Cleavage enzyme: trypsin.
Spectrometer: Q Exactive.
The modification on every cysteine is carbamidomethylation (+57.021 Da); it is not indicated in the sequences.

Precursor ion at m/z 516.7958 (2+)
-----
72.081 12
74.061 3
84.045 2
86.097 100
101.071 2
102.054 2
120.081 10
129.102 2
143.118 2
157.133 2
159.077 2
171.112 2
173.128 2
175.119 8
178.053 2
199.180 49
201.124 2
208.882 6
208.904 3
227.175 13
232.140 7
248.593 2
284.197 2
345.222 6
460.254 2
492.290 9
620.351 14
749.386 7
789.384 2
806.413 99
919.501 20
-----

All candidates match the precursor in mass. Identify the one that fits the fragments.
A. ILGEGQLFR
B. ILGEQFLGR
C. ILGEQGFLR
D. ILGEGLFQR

B (ILGEQFLGR).

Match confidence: 99%
Ions assigned: E-H2O immonium = 84.05, L/I immonium = 86.10, Q immonium = 101.07, E immonium = 102.05, F immonium = 120.08, int LG-CO = 143.12, int LG = 171.11, y1 = 175.12, a2 = 199.18, b2 = 227.18, y2 = 232.14, b3 = 284.20, y3 = 345.22, y8^2+ = 460.25, y4 = 492.29, y5 = 620.35, y6 = 749.39, y7-NH3 = 789.38, y7 = 806.41, y8 = 919.50